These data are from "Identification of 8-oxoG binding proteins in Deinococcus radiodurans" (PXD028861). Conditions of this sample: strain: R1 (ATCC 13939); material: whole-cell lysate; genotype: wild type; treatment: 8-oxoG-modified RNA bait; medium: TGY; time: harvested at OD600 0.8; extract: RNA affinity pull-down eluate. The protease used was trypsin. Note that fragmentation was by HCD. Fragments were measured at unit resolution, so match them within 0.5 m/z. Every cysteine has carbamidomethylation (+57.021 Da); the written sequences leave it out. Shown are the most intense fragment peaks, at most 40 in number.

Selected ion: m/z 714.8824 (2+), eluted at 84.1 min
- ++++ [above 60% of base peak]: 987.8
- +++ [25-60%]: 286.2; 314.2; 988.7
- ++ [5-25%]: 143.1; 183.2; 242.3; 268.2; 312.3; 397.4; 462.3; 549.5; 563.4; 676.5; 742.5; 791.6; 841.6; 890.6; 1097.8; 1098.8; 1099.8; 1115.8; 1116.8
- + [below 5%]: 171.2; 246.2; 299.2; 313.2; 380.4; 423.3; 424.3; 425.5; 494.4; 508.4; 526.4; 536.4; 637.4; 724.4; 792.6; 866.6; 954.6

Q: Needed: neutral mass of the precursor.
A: With 1.00728 as the proton mass, (m/z − 1.00728) × 2 = 1427.750 Da.

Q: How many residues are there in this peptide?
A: 13 residues.

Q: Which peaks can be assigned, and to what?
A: 246.2 y(2) +VK, 462.3 y(4) +SE, 563.4 y(5) +T, 676.5 y(6) +I, 791.6 y(7) +D, 890.6 y(8) +V, 987.8 y(9) +P, 494.4 y(9)(2+), 1115.8 y(10) +Q, 314.2 b(3) +[+42.0106]-TGI, 866.6 b(8), 1097.8 y(10)-H2O, 1098.8 y(10)-NH3, 183.2 b(2)-H2O, 286.2 a(3), 792.6 y(7) 13C, 988.7 y(9) 13C, 1099.8 y(10)-NH3 13C, 1116.8 y(10) 13C

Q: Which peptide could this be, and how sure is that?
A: [+42.0106]-TGIQPVDITSEVK
Posterior probability: 99%

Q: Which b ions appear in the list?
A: b3 and b8.